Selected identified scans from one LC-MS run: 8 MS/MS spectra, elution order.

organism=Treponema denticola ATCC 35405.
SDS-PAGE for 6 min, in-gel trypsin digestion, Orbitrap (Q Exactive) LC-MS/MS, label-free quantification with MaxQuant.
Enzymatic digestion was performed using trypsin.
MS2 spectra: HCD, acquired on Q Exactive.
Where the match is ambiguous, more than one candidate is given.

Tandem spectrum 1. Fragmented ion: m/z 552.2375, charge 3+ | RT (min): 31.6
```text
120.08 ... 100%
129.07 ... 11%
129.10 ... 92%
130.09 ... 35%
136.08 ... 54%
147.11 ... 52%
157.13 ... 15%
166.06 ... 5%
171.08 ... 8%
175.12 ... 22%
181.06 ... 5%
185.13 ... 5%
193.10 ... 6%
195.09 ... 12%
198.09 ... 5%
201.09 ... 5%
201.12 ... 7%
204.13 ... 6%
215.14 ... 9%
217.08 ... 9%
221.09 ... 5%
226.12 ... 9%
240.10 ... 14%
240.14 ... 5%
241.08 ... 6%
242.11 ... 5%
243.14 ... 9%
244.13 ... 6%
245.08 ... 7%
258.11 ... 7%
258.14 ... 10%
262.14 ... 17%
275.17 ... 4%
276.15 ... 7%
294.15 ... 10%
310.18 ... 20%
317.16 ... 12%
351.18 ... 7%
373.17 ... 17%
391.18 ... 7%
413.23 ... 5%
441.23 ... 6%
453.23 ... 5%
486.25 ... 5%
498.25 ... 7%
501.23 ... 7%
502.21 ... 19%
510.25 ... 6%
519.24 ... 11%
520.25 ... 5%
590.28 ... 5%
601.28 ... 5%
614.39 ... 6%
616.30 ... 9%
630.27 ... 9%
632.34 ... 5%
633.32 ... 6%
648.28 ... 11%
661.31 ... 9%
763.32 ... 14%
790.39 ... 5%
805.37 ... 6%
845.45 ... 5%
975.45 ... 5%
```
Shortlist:
1) FGVHGYSGSDEQEDK	high, 99%
Mods: none
Taxon: Treponema denticola
Interpreted peaks: y1+ (147.11) | y2+ (262.14) | y3+ (391.18) | y4+ (519.24) | y5+ (648.28) | y6+ (763.32) | b4+ (441.23) | b5+ (498.25) | b6+ (661.31) | b8+ (805.37) | y1-H2O+ (129.10) | y1-NH3+ (130.09) | y2-H2O+ (244.13) | y3-H2O+ (373.17) | y4-H2O+ (501.23) | y4-NH3+ (502.21) | y5-H2O+ (630.27) | a4+ (413.23) | int(GY-CO) (193.10) | int(HG) (195.09) | int(DE-CO) (217.08) | int(GY) (221.09) | int(EQ-H2O) (240.10) | int(DE) (245.08) | int(EQ) (258.11) | int(GVH) (294.15) | int(GVHG) (351.18) | immonium F (120.08) | immonium Y (136.08)

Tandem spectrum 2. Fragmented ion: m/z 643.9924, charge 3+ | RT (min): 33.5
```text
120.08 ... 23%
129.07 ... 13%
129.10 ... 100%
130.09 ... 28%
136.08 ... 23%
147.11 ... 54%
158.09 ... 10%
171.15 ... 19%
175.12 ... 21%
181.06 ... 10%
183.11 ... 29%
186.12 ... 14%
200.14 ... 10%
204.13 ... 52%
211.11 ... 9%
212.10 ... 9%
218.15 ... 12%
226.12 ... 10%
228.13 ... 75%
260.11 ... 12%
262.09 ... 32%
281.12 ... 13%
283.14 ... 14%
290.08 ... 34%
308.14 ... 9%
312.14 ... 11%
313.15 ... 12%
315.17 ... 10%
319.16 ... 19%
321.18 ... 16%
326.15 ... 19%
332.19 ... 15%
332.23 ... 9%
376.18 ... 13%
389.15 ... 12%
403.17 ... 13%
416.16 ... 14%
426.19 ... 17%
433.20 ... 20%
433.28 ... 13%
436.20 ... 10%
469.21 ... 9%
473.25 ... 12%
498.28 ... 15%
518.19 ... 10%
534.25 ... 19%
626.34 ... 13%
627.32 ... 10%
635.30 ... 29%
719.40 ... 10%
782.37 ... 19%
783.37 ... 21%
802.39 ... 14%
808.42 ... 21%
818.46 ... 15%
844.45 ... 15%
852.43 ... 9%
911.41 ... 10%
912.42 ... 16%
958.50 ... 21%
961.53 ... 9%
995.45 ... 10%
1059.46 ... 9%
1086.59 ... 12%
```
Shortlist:
1) GAVVC[Carbamidomethyl]ELDKNAEPNTGKK	fairly high, 90%
Mods: carbamidomethylation on C5
Taxon: Treponema denticola
Interpreted peaks: y1+ (147.11) | y3+ (332.23) | y4+ (433.28) | y8+ (844.45) | y9+ (958.50) | y10+ (1086.59) | y14++ (802.39) | b2+ (129.07) | b3+ (228.13) | y1-H2O+ (129.10) | y1-NH3+ (130.09) | a3+ (200.14) | int(PNT) (313.15) | int(VC[Carbamidomethyl]E) (389.15) | int(C[Carbamidomethyl]EL) (403.17) | int(C[Carbamidomethyl]ELD) (518.19)

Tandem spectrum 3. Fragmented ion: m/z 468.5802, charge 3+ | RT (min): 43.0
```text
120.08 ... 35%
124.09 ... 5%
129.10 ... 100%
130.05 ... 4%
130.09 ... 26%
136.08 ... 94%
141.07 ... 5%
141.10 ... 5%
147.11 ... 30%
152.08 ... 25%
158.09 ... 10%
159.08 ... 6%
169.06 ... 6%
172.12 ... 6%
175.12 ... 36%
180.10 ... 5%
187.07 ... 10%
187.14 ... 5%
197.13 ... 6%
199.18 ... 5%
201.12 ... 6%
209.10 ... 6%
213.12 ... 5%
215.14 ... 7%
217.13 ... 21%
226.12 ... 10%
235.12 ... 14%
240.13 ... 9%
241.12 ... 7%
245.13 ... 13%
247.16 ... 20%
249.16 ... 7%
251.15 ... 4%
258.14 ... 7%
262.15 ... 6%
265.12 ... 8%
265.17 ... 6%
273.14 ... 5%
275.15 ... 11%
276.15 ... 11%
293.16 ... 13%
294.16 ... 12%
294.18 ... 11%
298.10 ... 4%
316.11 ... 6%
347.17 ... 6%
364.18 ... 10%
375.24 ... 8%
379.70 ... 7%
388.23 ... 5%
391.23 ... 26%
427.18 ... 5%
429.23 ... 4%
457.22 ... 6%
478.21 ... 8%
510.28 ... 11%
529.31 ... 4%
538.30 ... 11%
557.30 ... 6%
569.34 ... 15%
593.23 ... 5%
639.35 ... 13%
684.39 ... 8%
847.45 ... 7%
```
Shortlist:
1) KEGELYGVHPFK	fairly high, 90%
Mods: none
Taxon: Treponema denticola
Interpreted peaks: y1+ (147.11) | y2+ (294.18) | y3+ (391.23) | y6+ (684.39) | y7+ (847.45) | b2+ (258.14) | b5+ (557.30) | y1-H2O+ (129.10) | y1-NH3+ (130.09) | y4-H2O+ (510.28) | b2-H2O+ (240.13) | b2-NH3+ (241.12) | b4-NH3+ (427.18) | int(GVH) (294.16) | int(EGE-H2O) (298.10) | int(EGE) (316.11) | int(YGVH) (457.22) | immonium F (120.08) | immonium Y (136.08)
Looks chimeric with: LRIEGPM[Oxidation]DMGDR (3+, m/z 469.22): y1+ (175.12) | y3+ (347.17) | y4+ (478.21) | b5+ (569.34) | y5+ (593.23)

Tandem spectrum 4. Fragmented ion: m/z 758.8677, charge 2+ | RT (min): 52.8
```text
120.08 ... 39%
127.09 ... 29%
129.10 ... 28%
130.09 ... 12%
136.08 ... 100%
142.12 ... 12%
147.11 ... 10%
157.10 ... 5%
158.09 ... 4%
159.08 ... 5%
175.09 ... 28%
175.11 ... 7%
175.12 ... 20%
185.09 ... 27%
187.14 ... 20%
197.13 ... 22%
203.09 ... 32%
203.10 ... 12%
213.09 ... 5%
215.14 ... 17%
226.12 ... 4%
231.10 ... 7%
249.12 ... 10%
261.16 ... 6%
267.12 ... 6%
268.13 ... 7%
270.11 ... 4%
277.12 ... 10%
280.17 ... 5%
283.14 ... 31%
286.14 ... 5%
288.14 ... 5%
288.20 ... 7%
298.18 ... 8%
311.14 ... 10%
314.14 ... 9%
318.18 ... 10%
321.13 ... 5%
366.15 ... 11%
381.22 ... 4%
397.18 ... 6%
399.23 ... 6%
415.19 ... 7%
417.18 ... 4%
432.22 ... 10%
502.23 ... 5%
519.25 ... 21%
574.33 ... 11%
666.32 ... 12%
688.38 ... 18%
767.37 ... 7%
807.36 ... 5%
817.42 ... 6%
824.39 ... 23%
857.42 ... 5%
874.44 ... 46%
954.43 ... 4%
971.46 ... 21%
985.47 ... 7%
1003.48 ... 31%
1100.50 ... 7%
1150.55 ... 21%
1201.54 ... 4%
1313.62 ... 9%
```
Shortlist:
1) ITTTEFGTFSNGNK	high, 99%
Mods: none
Taxon: Treponema denticola
Interpreted peaks: y1+ (147.11) | y2+ (261.16) | y3+ (318.18) | y4+ (432.22) | y5+ (519.25) | y6+ (666.32) | y7+ (767.37) | y8+ (824.39) | y9+ (971.46) | y10+ (1100.50) | y11+ (1201.54) | b2+ (215.14) | y1-H2O+ (129.10) | y1-NH3+ (130.09) | y4-NH3+ (415.19) | y5-NH3+ (502.23) | y8-NH3+ (807.36) | y9-NH3+ (954.43) | b2-H2O+ (197.13) | b3-H2O+ (298.18) | a2+ (187.14) | immonium F (120.08)
Looks chimeric with: AMYFEGENGTQIR (2+, m/z 758.35): y1+ (175.12) | b2+ (203.09) | y2+ (288.20) | b3+ (366.15) | y5+ (574.33) | y6+ (688.38) | y7+ (817.42) | y8+ (874.44) | y9+ (1003.48) | y10+ (1150.55) | y11+ (1313.62)

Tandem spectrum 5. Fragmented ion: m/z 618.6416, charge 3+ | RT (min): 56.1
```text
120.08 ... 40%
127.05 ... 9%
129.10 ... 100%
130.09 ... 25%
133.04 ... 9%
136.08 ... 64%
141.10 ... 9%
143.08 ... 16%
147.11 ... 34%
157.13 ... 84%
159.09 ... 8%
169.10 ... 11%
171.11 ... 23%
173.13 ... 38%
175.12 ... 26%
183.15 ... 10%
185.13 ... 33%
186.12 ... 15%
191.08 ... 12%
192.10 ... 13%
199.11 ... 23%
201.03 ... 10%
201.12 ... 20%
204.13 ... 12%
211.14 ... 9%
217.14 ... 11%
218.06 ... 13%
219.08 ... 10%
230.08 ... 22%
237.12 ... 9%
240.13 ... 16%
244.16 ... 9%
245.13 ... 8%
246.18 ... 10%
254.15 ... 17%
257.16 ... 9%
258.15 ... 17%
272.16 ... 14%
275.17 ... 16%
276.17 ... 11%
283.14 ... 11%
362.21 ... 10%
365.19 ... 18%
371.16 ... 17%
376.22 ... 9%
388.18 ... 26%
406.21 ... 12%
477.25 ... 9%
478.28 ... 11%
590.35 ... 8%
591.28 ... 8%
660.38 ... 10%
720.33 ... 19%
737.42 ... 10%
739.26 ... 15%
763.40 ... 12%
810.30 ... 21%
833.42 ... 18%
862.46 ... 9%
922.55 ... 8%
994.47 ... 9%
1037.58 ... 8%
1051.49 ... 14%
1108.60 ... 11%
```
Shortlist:
1) GC[Carbamidomethyl]DNVSIADGKFTLTAGK	high, 99%
Mods: carbamidomethylation on C2
Taxon: Treponema denticola
Interpreted peaks: y1+ (147.11) | y2+ (204.13) | y3+ (275.17) | y4+ (376.22) | y6+ (590.35) | y7+ (737.42) | y9+ (922.55) | y11+ (1108.60) | b2+ (218.06) | y1-H2O+ (129.10) | y1-NH3+ (130.09) | y2-H2O+ (186.12) | y3-H2O+ (257.16) | y3-NH3+ (258.15) | immonium F (120.08) | immonium C(cam) (133.04)
Looks chimeric with: AISMIENAMQK (2+, m/z 618.31): b2+ (185.13) | b3+ (272.16) | y3+ (406.21) | y4+ (477.25) | y6+ (720.33) | y7+ (833.42) | y9+ (1051.49)

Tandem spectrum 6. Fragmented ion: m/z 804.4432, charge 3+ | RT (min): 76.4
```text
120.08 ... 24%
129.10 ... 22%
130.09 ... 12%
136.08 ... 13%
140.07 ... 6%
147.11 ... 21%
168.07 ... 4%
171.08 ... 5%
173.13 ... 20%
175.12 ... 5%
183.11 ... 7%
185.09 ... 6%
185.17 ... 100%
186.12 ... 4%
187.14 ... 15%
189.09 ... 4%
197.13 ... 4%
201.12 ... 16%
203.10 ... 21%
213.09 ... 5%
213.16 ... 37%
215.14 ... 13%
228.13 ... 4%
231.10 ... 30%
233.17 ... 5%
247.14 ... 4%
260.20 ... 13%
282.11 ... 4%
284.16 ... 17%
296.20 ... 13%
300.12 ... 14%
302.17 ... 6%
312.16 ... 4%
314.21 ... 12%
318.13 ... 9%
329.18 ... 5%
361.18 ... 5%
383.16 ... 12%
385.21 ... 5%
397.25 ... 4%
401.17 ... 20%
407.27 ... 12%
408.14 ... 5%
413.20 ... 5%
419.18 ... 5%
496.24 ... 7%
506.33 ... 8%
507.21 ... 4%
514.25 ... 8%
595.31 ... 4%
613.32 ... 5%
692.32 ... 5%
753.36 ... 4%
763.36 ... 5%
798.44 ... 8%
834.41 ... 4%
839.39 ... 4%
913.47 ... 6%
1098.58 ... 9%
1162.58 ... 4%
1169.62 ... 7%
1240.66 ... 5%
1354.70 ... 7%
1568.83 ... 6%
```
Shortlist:
1) LVTESTIVTLNAAGKDYEVFIK	high, 99%
Mods: none
Taxon: Treponema denticola
Interpreted peaks: y1+ (147.11) | y2+ (260.20) | y3+ (407.27) | y4+ (506.33) | y6+ (798.44) | y7+ (913.47) | y9+ (1098.58) | y10+ (1169.62) | y11+ (1240.66) | y12+ (1354.70) | y14+ (1568.83) | b2+ (213.16) | b3+ (314.21) | y1-H2O+ (129.10) | y1-NH3+ (130.09) | b3-H2O+ (296.20) | b6-H2O+ (613.32) | a2+ (185.17) | int(ST-H2O) (171.08) | int(VT-CO) (173.13) | int(VT-H2O) (183.11) | int(GK) (186.12) | int(TI-CO) (187.14) | int(ST) (189.09) | int(TI-H2O) (197.13) | int(VT) (201.12) | int(TE-CO) (203.10) | int(TE-H2O) (213.09) | int(TI) (215.14) | int(LN) (228.13) | int(TE) (231.10) | int(VF) (247.14) | int(STI-H2O) (284.16) | int(TES-H2O) (300.12) | int(STI) (302.17) | int(TES) (318.13) | int(TLN) (329.18) | int(DYE) (408.14) | int(TEST) (419.18) | int(DYEV) (507.21) | immonium F (120.08) | immonium Y (136.08)

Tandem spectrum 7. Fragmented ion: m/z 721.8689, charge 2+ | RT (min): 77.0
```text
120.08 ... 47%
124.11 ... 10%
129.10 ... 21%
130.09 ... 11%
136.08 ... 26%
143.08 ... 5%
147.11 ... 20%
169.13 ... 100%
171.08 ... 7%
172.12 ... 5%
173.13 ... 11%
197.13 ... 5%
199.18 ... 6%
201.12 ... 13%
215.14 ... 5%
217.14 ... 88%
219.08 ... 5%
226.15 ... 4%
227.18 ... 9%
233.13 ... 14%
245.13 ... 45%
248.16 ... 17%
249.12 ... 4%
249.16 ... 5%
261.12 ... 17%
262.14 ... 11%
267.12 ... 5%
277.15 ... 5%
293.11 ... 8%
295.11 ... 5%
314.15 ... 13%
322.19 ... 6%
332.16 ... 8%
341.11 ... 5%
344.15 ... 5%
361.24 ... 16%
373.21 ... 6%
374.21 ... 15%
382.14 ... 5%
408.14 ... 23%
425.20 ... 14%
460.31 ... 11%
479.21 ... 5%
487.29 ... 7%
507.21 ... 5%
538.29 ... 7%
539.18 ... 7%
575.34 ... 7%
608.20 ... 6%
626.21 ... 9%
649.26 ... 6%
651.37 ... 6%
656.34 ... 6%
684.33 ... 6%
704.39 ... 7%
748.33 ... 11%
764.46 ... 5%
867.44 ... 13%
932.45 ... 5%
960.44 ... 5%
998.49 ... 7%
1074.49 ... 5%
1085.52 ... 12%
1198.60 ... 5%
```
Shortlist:
1) LMLSMYEDVLTK	high, 99%
Mods: none
Taxon: Treponema denticola
Interpreted peaks: y1+ (147.11) | y2+ (248.16) | y3+ (361.24) | y4+ (460.31) | y5+ (575.34) | y7+ (867.44) | y8+ (998.49) | y9+ (1085.52) | y10+ (1198.60) | b2+ (245.13) | y1-H2O+ (129.10) | y1-NH3+ (130.09) | a2+ (217.14) | int(MLS-H2O) (314.15) | int(MLS) (332.16) | int(EDV) (344.15) | int(SMY) (382.14) | int(YED) (408.14) | int(YEDV) (507.21) | int(MYED) (539.18) | immonium Y (136.08)

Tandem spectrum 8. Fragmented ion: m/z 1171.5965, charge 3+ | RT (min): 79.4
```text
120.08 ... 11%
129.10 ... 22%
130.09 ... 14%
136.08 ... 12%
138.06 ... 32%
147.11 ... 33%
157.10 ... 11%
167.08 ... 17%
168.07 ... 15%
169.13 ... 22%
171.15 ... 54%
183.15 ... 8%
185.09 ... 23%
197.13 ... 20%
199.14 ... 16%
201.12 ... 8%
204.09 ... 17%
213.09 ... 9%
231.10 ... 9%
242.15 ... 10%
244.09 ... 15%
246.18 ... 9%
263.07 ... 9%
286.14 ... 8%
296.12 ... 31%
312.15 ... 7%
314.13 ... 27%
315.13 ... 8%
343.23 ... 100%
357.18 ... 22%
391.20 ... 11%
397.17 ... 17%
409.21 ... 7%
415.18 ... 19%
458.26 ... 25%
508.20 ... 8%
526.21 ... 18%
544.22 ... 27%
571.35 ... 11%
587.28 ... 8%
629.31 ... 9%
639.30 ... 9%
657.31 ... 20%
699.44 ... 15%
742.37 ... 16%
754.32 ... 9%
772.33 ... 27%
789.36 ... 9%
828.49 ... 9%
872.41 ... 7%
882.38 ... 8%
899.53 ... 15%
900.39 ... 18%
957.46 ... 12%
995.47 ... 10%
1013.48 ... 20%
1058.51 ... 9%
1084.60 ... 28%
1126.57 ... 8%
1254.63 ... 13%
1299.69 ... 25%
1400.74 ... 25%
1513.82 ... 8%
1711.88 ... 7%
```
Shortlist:
1) VVPSETELDQLLQGEVDM[Oxidation]LTSQGQAEKIDPVK	fairly high, 90%
Mods: oxidation on M18
Taxon: Treponema denticola
Interpreted peaks: y1+ (147.11) | y2+ (246.18) | y3+ (343.23) | y4+ (458.26) | y5+ (571.35) | y6+ (699.44) | y7+ (828.49) | y8+ (899.53) | y10+ (1084.60) | y12+ (1299.69) | y13+ (1400.74) | y14+ (1513.82) | b2+ (199.14) | y1-H2O+ (129.10) | y1-NH3+ (130.09) | y16-CH4SO+ (1711.88) | a2+ (171.15) | int(GEV) (286.14) | int(PSE-H2O) (296.12) | int(DPV) (312.15) | int(PSE) (314.13) | int(QGE) (315.13) | int(LDQ) (357.18) | int(PSET) (415.18) | int(PSETE) (544.22) | int(PSETEL) (657.31)